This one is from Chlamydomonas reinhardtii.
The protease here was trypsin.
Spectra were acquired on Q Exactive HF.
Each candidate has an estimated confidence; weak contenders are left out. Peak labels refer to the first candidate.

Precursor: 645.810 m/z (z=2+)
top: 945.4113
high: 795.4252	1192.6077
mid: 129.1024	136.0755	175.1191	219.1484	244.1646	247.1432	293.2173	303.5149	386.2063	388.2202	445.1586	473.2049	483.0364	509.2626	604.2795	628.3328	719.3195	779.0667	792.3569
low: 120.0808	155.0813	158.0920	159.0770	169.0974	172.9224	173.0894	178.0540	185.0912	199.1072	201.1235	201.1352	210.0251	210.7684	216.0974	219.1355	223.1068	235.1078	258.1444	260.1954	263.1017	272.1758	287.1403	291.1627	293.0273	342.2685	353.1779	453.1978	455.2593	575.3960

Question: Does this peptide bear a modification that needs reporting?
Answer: No, none to report.

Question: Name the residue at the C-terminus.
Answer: The residue is arginine (R).

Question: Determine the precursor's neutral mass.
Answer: 1289.605 Da, i.e. (m/z − 1.00728) × 2.

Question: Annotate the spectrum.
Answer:
- 175.1191: y1+ +R
- 272.1758: y2+ +P
- 604.2795: y6+
- 719.3195: y7+ +D
- 945.4113: y9+ +PE
- 473.2049: y9++
- 247.1432: b2+ +VF
- 158.0920: y1-NH3+
- 219.1484: a2+
- 120.0808: imm F

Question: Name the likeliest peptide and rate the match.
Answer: VFVPEDGSGMPR (0.99)